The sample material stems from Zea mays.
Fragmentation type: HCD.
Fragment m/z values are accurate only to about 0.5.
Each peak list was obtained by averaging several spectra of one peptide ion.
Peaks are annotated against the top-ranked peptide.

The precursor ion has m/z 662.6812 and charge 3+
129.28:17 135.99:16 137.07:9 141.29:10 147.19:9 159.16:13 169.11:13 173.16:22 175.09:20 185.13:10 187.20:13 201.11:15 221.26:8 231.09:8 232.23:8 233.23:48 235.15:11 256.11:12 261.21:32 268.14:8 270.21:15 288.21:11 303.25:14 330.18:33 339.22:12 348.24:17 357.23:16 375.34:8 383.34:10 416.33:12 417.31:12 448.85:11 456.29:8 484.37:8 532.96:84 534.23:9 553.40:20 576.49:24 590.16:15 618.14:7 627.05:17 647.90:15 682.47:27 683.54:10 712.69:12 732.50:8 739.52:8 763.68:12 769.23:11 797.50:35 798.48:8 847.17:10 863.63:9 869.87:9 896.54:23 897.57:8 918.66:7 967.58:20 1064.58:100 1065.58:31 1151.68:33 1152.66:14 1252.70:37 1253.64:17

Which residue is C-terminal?
R (arginine).

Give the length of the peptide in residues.
19 residues in total.

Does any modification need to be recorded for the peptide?
No, there is none to report.

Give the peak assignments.
175.09 is y1, 232.23 is y2, 303.25 is y3, 416.33 is y4, 553.40 is y5, 682.47 is y6, 797.50 is y7, 896.54 is y8, 448.85 is y8(2+), 967.58 is y9, 484.37 is y9(2+), 1064.58 is y10, 532.96 is y10(2+), 1151.68 is y11, 576.49 is y11(2+), 1252.70 is y12, 627.05 is y12(2+), 763.68 is y15(2+), 863.63 is y17(2+), 261.21 is b2, 348.24 is b3, 231.09 is b4(2+), 618.14 is y12-H2O(2+), 330.18 is b3-H2O, 233.23 is a2, 683.54 is y6+i, 798.48 is y7+i, 1065.58 is y10+i, 1152.66 is y11+i, 1253.64 is y12+i

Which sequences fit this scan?
LFSLSSVTSPAVDEHLAGR - 99%

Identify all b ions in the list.
b2, b3 and b4.